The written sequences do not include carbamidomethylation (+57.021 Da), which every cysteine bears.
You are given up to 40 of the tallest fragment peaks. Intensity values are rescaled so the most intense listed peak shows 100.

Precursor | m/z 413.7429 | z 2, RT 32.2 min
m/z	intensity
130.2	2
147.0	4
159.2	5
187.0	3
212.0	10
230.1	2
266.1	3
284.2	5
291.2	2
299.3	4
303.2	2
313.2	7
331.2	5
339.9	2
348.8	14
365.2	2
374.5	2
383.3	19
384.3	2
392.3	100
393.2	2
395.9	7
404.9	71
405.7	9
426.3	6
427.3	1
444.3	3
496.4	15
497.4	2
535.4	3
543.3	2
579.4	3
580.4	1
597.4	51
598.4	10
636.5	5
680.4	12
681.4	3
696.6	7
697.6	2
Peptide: [+43.0058]-SVTLVHK (85%)
Modifications: carbamylation on the N-terminus | Monoisotopic mass: 825.4709 Da | Explained intensity: 64% | Cleavages seen: 6 of 6 | Organism: Bacillus subtilis | Precursor neutral mass: 825.471 Da
Peak annotations: 147.0 [y1], 284.2 [y2], 383.3 [y3], 496.4 [y4], 597.4 [y5], 299.3 [y5²⁺], 696.6 [y6], 348.8 [y6²⁺], 230.1 [b2], 331.2 [b3], 444.3 [b4], 543.3 [b5], 680.4 [b6], 266.1 [y2-H2O], 365.2 [y3-H2O], 579.4 [y5-H2O], 212.0 [b2-H2O], 313.2 [b3-H2O], 426.3 [b4-H2O], 404.9 [precursor-H2O²⁺], 384.3 [y3 iso1], 497.4 [y4 iso1], 598.4 [y5 iso1], 681.4 [b6 iso1], 697.6 [y6 iso1]

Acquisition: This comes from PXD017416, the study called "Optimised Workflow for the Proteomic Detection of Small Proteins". Sample origin: Bacillus subtilis subsp. subtilis str. 168. Sample details: strain: 168 trp+; material: cells; extract: Lys-C digest; method: LTQ Orbitrap Elite, CID. The peptide ions were fragmented by CID. Fragments were measured at unit resolution, so match them within 0.5 m/z.